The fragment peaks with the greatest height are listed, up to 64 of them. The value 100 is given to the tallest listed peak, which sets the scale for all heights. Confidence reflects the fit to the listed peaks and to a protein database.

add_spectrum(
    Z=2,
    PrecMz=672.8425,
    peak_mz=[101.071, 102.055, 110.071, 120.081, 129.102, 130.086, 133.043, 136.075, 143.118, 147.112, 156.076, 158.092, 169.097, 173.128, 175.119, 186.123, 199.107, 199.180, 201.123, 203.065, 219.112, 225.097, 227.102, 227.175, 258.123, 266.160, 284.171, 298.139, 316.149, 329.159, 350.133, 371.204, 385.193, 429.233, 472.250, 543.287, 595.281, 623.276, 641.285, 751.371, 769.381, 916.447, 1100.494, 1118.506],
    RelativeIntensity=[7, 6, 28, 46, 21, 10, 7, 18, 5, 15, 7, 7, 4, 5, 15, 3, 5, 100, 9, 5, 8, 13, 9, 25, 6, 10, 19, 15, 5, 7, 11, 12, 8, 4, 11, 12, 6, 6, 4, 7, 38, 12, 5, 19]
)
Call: LISDFPEATSHK (99%)
Chemical formula: C60H93N15O20; Bonds covered: 8 of 11
Fragment assignments: 147.112 (y1), 284.171 (y2), 371.204 (y3), 472.250 (y4), 543.287 (y5), 769.381 (y7), 385.193 (y7^2), 916.447 (y8), 1118.506 (y10), 227.175 (b2), 429.233 (b4), 129.102 (y1-H2O), 130.086 (y1-NH3), 266.160 (y2-H2O), 751.371 (y7-H2O), 1100.494 (y10-H2O), 199.180 (a2), 173.128 (int IS-CO), 199.107 (int PE-CO), 201.123 (int IS), 203.065 (int SD), 225.097 (int SH), 227.102 (int PE), 298.139 (int PEA), 316.149 (int ISD), 350.133 (int SDF), 623.276 (int PEATSH), 102.055 (E immonium), 110.071 (H immonium), 120.081 (F immonium)

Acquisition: Origin (species): Rattus norvegicus. Conditions of this sample: method: nanoLC-MS/MS, data-dependent acquisition, label-free. The protein sample was treated with trypsin for digestion.